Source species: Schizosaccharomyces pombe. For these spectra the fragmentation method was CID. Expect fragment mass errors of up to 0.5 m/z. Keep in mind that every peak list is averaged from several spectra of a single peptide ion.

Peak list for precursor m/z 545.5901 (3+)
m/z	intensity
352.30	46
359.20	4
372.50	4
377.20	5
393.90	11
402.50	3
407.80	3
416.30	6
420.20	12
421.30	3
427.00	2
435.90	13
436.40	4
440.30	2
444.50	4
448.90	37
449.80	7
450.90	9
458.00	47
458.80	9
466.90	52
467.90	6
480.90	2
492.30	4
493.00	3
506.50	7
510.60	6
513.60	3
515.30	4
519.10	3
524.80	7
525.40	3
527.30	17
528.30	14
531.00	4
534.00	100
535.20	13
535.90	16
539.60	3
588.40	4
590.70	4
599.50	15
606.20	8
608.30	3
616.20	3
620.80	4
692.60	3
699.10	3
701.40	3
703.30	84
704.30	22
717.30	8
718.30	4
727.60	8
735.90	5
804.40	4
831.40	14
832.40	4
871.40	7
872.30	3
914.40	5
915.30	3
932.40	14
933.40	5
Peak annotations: 352.30 y6^2, 377.20 b3, 393.90 y7-H2O^2, 420.20 y3, 421.30 y3 13C, 450.90 y8-H2O^2, 466.90 b8^2, 535.20 y4, 606.20 y5, 608.30 b11^2, 703.30 y6, 704.30 y6 13C, 717.30 b6, 718.30 b6 13C, 804.40 y7, 831.40 b7, 832.40 b7 13C, 914.40 b8-H2O, 915.30 b8-H2O 13C, 932.40 b8, 933.40 b8 13C
Possible sequences:
  YGRPNENTPADWSK [firm, 99%]
Monoisotopic mass: 1633.7485 Da
Protein: H/ACA ribonucleoprotein complex subunit cbf5 (cbf5, O14007)
Position in protein: 376-389
Order not shown by the fragments: Y1-R3, P4-E6, W12-K14